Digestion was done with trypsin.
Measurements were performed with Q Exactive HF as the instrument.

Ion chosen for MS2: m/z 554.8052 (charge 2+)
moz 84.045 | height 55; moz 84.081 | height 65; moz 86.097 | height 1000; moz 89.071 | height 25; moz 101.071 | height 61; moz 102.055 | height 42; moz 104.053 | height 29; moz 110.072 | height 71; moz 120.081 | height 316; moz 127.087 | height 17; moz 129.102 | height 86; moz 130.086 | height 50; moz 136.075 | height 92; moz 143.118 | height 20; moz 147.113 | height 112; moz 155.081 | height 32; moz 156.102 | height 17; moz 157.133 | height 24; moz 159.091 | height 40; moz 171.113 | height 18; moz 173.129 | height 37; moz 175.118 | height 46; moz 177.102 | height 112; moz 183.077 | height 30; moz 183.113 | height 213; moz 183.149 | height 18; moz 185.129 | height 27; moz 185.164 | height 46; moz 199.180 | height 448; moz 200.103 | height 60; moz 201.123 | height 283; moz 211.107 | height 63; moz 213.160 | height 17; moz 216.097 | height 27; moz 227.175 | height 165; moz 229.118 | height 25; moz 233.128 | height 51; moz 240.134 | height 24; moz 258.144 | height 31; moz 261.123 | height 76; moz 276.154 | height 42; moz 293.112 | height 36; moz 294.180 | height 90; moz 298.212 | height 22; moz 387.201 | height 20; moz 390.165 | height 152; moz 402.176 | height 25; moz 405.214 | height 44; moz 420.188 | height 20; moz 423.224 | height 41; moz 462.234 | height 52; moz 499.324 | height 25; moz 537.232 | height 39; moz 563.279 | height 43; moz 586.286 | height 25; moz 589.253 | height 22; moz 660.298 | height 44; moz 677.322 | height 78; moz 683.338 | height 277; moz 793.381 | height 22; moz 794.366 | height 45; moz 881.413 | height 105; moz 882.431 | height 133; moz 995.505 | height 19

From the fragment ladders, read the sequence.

Charge 2+ and m/z 554.8052 put the neutral mass of the precursor at 1107.596 Da.

y fragments, read from the C-terminus, starting with one water and one proton (19.018):
y1 147.113: +128.095 = K
y2 294.180: +147.067 = F
y3 423.224: +129.044 = E
y4 586.286: +163.062 = Y
y5 683.338: +97.052 = P
y7 882.431: +199.093 = maybe A + Q; order not shown
Subtracting the last y ion from MH+: 226.17 = perhaps L/I + L/I

Series: b; read from: N-terminus; start: a proton (1.007):
b2 227.175: +226.168 = perhaps L/I + L/I
b3 298.212: +71.037 = A

Across the two ladders, b 298.212 to the complement of y 683.338: 128.06 = Q

Result: [226.168]AQPYEFK, incomplete where a mass is shown.

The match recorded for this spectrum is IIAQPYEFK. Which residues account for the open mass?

II weighs 226.168, for the gap of 226.168.
Total: 1107.596 Da calculated, 1107.596 Da from the precursor.

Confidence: 0.99
Peaks accounted for: 86.097 [immonium L/I]; 199.180 [a2]; 120.081 [immonium F]; 683.338 [y5]; 227.175 [b2]; 390.165 [PYE internal]; 882.431 [y7]; 147.113 [y1]; 136.075 [immonium Y]; 294.180 [y2]; 129.102 [y1-H2O]; 261.123 [PY internal]; 84.081 [immonium K-NH3]; 101.071 [immonium Q]; 200.103 [AQ internal]; 84.045 [immonium E-H2O]; 233.128 [PY-CO internal]; 130.086 [y1-NH3]; 794.366 [y6-NH3]; 405.214 [y3-H2O]; 102.055 [immonium E]; 423.224 [y3]; 537.232 [PYEF internal]; 293.112 [YE internal]; 185.129 [IA internal]; 586.286 [y4]; 157.133 [IA-CO internal]; 793.381 [y6-H2O]; 298.212 [b3]
Another precursor seems to contribute: EVGFNTWEK/2 at m/z 555.27, with 229.118 [b2]; 276.154 [y2]; 462.234 [y3]; 563.279 [y4]; 677.322 [y5]; 881.413 [y7]